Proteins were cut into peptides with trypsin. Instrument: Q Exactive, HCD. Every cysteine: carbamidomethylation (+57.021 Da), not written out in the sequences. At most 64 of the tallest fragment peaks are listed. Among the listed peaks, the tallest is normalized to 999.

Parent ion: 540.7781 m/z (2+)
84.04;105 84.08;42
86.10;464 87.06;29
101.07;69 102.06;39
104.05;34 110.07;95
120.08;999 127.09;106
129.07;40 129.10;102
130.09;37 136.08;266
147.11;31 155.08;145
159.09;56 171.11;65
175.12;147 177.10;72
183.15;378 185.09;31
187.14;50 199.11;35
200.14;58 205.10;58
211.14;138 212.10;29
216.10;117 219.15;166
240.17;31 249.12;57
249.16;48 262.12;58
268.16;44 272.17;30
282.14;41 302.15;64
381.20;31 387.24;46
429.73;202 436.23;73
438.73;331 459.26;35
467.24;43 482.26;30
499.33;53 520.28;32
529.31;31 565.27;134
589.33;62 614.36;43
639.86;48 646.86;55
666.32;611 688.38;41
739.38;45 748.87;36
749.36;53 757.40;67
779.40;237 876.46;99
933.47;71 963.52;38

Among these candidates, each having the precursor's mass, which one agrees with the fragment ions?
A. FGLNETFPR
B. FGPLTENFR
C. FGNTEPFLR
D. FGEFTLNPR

Answer B: FGPLTENFR.

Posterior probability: 99%
Ion assignments: 84.04: Imm-E-H2O; 86.10: Imm-L/I; 87.06: Imm-N; 102.06: Imm-E; 120.08: Imm-F; 127.09: int(GP-CO); 155.08: int(GP); 175.12: y1; 177.10: a2; 183.15: int(PL-CO); 205.10: b2; 211.14: int(PL); 262.12: int(NF); 268.16: int(GPL); 302.15: b3; 381.20: y6-H2O^2; 429.73: y7-H2O^2; 436.23: y3; 438.73: y7^2; 467.24: y8^2; 565.27: y4; 666.32: y5; 779.40: y6; 876.46: y7; 933.47: y8